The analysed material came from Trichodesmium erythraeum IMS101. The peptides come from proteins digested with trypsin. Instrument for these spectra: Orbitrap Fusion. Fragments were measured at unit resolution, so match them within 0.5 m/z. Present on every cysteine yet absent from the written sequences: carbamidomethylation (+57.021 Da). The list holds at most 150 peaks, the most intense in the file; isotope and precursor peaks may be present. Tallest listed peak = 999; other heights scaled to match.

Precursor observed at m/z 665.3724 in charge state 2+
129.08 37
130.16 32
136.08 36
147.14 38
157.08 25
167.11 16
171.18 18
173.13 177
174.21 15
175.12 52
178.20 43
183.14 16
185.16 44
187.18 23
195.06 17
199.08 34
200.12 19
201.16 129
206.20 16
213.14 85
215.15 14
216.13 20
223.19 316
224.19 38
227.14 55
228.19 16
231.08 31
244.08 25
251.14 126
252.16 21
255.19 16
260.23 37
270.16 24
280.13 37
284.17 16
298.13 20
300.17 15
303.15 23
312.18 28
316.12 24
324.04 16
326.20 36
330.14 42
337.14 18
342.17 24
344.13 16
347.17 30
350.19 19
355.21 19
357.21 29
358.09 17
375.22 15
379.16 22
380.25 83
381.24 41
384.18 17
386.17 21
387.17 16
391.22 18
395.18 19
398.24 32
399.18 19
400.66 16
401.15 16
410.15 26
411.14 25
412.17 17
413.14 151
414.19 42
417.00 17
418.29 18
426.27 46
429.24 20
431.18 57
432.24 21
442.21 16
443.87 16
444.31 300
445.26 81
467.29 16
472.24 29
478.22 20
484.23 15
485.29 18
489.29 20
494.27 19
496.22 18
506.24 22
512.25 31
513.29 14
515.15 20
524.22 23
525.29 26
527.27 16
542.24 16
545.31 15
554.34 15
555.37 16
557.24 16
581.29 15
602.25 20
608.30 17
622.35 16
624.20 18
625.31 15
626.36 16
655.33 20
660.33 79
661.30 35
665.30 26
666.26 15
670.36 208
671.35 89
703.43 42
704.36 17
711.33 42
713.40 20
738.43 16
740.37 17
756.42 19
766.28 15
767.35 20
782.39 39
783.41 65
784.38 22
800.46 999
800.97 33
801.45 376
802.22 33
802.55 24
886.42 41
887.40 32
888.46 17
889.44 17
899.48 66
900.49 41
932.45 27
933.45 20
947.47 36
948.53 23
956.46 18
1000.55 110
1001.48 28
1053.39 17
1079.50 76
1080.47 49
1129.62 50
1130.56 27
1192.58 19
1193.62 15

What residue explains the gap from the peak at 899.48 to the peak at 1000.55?
With a residue mass of 101.05, threonine (T) matches the gap of 101.07.

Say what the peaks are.
y7	800.46
a2	173.13
b4-H2O	413.14
b2	201.16
y9	1000.55
y8	899.48
y7-NH3	783.41
b4	431.18
y1	175.12
y10	1129.62
b3	330.14
b4-H2O isotope	414.19
y6	703.43
y8 isotope	900.49
b5-H2O	512.25
y3-H2O	357.21
y4-NH3	472.24
y9 isotope	1001.48
b3-H2O	312.18
y10 isotope	1130.56
y1-H2O	157.08
y2-H2O	270.16
y7-NH3 isotope	784.38
b4 isotope	432.24
y4	489.29
y6 isotope	704.36

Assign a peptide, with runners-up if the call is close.
SLETVPTINSLR
Estimated confidence: 99%